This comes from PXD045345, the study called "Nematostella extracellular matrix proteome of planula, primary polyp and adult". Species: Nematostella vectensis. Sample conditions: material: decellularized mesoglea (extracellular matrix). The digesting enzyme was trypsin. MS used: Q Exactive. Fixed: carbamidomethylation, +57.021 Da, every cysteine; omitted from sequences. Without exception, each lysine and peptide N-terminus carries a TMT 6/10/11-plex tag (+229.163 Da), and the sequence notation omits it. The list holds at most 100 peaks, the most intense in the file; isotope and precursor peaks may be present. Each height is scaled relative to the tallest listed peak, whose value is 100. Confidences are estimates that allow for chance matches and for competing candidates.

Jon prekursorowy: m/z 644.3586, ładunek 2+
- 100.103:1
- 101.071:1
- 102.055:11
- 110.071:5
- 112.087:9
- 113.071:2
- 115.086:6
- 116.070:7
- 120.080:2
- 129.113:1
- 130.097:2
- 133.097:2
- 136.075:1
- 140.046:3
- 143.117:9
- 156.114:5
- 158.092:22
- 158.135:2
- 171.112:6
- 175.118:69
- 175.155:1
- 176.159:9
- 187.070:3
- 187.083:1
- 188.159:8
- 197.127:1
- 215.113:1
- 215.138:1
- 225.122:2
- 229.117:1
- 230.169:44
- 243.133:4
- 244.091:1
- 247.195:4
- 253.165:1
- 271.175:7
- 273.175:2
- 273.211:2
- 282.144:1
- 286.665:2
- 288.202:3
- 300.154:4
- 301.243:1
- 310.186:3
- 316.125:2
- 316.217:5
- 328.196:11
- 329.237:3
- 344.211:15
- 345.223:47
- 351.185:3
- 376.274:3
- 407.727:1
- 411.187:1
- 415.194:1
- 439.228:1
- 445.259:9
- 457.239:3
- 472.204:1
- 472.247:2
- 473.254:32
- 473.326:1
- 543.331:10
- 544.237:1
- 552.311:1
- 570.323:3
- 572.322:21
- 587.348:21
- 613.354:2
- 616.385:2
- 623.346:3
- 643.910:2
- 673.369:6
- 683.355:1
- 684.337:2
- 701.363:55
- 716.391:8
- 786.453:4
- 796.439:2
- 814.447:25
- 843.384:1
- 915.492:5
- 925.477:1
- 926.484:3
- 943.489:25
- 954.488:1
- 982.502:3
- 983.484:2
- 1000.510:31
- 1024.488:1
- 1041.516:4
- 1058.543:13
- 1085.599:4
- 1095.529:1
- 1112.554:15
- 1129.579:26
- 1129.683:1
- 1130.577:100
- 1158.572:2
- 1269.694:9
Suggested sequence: NEVELEGLR
P(correct): 99%
Modifications: only the fixed ones
Elemental formula: C52[13C]4H95N14[15N]O19
Error: -0.5 ppm
Matched intensity: 64%
Backbone bonds with an ion: 8 of 8
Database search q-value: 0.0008
Neutral mass: 1286.703 Da
Order not shown by the fragments: none
Identified fragments:
mz,ion
102.06,Imm-E
112.09,Imm-R-NH3
129.11,Imm-R
143.12,GL-CO internal
158.09,y1-NH3
171.11,GL internal
175.12,y1
187.07,EG internal
215.14,EL-CO internal
225.12,EL-H2O internal
229.12,EV internal
230.17,whole tag
243.13,EL internal
271.18,y2-NH3
282.14,LEG-H2O internal
288.20,y2
300.15,LEG internal
316.22,a1
328.20,y3-NH3
344.21,b1
345.22,y3
445.26,a2
457.24,y4-NH3
473.25,b2
570.32,y5-NH3
572.32,b3
587.35,y5
673.37,a4
683.36,b4-H2O
684.34,b4-NH3
701.36,b4
716.39,y6
786.45,a5
796.44,b5-H2O
814.45,b5
915.49,a6
925.48,b6-H2O
926.48,y8-H2O
943.49,b6
982.50,b7-H2O
983.48,b7-NH3
1000.51,b7